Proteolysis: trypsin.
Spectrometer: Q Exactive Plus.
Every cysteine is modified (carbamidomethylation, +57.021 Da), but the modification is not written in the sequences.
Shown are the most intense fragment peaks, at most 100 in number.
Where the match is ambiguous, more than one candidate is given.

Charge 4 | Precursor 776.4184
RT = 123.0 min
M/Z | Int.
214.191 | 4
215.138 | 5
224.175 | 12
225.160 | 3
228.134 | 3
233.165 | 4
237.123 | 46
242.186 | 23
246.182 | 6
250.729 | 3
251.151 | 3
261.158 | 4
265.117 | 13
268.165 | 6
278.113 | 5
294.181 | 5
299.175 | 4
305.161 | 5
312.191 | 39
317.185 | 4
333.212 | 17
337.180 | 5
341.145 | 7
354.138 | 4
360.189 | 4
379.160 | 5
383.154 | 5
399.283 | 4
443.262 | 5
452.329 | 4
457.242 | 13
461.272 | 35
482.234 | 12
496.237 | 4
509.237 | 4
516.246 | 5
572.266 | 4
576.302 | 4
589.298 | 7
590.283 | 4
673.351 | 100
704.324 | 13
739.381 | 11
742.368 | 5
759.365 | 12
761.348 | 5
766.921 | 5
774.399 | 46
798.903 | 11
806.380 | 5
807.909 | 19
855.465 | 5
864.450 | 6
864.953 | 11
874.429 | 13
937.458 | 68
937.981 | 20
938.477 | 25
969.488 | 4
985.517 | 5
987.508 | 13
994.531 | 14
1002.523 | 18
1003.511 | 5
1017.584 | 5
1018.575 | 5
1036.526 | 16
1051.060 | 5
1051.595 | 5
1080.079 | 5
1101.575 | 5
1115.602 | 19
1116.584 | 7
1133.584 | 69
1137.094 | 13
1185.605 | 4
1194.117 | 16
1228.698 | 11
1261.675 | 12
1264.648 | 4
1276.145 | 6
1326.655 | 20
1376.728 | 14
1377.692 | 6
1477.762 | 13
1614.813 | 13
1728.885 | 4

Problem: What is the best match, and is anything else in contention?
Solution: KIPITYNN[Deamidated]GILFIHTDKPVYTPDQSVK
Confidence: 0.90

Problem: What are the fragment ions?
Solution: 214.191: a2, 215.138: internal IT, 224.175: b2-H2O, 225.160: b2-NH3, 233.165: internal LF-CO, 237.123: internal TY-CO, 242.186: b2, 246.182: y2, 251.151: internal IH, 261.158: internal LF, 265.117: internal TY, 278.113: internal YN, 294.181: internal PIT-H2O, 312.191: internal PIT, 333.212: y3, 337.180: y6^2, 341.145: internal PDQ, 354.138: internal HTD, 360.189: internal PVY, 379.160: internal TYN, 443.262: y4-H2O, 452.329: b4, 461.272: y4, 482.234: internal HTDK, 576.302: y5, 589.298: internal PITYN, 673.351: y6, 704.324: internal PITYNN[Deamidated], 739.381: y13^2, 774.399: y7, 798.903: y14-H2O^2, 807.909: y14^2, 855.465: b15-NH3^2, 864.450: y15^2, 864.953: y15^2 iso1, 937.458: y8, 937.981: y16^2, 938.477: y16^2 iso1, 994.531: y17^2, 1002.523: b9, 1036.526: y9, 1051.060: y18^2, 1115.602: b10, 1133.584: y10, 1137.094: y20^2, 1185.605: y21-NH3^2, 1194.117: y21^2, 1228.698: b11, 1261.675: y11, 1376.728: y12, 1477.762: y13, 1614.813: y14